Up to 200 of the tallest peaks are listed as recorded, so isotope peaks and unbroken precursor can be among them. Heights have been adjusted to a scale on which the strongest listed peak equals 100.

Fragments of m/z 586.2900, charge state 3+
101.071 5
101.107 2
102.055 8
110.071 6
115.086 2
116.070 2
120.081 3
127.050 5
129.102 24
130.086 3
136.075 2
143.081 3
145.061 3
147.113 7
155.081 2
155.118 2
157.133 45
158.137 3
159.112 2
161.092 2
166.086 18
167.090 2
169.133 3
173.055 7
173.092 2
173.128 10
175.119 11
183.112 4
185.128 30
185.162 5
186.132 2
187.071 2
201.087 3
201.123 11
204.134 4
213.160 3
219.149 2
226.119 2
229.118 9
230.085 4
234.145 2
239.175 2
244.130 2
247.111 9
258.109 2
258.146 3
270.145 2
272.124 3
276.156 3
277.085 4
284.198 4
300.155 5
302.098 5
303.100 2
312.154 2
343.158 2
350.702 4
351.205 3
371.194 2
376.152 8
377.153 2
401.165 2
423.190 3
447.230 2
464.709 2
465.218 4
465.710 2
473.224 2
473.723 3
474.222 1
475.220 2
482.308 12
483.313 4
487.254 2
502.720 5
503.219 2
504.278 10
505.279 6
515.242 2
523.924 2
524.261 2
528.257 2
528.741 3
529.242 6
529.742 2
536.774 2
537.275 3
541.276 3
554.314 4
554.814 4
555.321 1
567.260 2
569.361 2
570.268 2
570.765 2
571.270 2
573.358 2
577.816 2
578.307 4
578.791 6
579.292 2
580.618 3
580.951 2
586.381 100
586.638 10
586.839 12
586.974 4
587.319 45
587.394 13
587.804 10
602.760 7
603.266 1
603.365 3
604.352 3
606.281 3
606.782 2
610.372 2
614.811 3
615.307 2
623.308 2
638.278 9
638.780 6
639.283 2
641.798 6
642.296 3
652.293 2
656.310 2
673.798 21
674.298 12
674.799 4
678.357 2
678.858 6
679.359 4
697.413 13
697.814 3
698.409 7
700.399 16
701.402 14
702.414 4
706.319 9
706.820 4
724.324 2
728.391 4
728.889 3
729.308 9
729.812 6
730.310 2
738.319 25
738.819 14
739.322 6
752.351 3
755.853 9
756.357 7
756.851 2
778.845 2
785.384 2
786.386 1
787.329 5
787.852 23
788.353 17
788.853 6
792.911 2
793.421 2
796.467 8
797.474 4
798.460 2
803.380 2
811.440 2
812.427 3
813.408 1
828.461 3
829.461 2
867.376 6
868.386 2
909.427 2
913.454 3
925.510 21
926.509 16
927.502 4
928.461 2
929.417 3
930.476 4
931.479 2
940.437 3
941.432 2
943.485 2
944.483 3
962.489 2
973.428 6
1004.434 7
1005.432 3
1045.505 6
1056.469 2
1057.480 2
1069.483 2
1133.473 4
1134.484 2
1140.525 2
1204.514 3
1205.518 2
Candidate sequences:
1) GDEVKFHDQ(+0.98)PVSIER, 0.65
2) none of these, 0.35
Assigned peaks: 101.107 = imm(K), 102.055 = imm(E), 110.071 = imm(H), 120.081 = imm(F), 145.061 = a2, 173.055 = b2, 175.119 = y1, 244.130 = y4-NH3^2+, 302.098 = b3, 303.100 = b3 M+1, 350.702 = y6^2+, 351.205 = y6^2+ M+1, 401.165 = b4, 464.709 = b8^2+, 487.254 = y4-NH3, 504.278 = y4, 505.279 = y4 M+1, 529.242 = b9^2+, 529.742 = b9^2+ M+1, 541.276 = y9^2+, 580.618 = precursor-NH3^3+, 580.951 = precursor-NH3^3+ M+1, 606.281 = y10-NH3^2+, 606.782 = y10-NH3^2+ M+1, 614.811 = y10^2+, 615.307 = y10^2+ M+1, 678.858 = y11^2+, 679.359 = y11^2+ M+1, 700.399 = y6, 701.402 = y6 M+1, 728.391 = y12^2+, 728.889 = y12^2+ M+1, 792.911 = y13^2+, 811.440 = y7-H2O, 812.427 = y7-NH3, 813.408 = b7, 944.483 = y8, 1057.480 = b9

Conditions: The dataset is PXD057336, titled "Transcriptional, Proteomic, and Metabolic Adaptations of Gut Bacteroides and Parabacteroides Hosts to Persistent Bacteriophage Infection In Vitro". Digestion: trypsin. Measured on Orbitrap Exploris 480 (HCD).